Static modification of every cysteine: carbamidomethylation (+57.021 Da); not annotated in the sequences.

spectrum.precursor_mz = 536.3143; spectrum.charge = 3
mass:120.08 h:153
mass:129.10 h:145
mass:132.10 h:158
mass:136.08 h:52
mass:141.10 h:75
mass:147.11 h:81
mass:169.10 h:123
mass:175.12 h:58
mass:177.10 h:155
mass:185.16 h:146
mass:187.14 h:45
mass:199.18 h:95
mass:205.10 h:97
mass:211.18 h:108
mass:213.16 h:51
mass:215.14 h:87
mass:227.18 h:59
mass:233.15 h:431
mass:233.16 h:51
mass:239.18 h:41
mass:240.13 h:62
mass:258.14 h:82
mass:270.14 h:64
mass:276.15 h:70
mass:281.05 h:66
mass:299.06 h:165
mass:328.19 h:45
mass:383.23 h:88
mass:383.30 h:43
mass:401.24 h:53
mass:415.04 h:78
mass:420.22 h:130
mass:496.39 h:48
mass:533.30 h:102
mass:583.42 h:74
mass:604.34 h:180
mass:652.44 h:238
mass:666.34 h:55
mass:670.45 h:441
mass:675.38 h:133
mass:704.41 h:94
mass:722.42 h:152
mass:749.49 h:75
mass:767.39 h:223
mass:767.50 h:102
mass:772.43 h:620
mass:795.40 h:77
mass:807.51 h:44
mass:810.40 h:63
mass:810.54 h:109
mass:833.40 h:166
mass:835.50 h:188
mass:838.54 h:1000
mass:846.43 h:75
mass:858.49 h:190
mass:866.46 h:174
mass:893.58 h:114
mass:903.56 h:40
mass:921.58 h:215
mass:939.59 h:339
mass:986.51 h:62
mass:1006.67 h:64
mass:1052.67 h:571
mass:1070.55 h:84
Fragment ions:
175.12 → y1 +R
420.22 → y4 +SAS
533.30 → y5 +L
604.34 → y6 +A
675.38 → y7 +A
772.43 → y8 +P
722.42 → b8
835.50 → b9 +L
704.41 → b8-H2O
807.51 → a9
ID: KPPAALGSLPAALSASR
Probability correct: 90%
Next best: -
Formula: C71H123N21O21; Backbone bonds with an ion: 7 of 16; Precursor neutral mass: 1605.921 Da; Stretches of unproven order: K1-S8, S14-S16

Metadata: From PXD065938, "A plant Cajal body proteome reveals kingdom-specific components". The sample was obtained from Nicotiana benthamiana. Sample details: material: leaf nuclear fractions and isolated Cajal bodies; extract: fluorescence-activated sorted nuclei and particles, crosslink reversed; method: label-free, Orbitrap Exploris 480, top20 HCD; pooled peak list. Proteolysis was carried out with trypsin. The peak lists were processed by MaxQuant, which moves fragments of known charge to their 1+ m/z.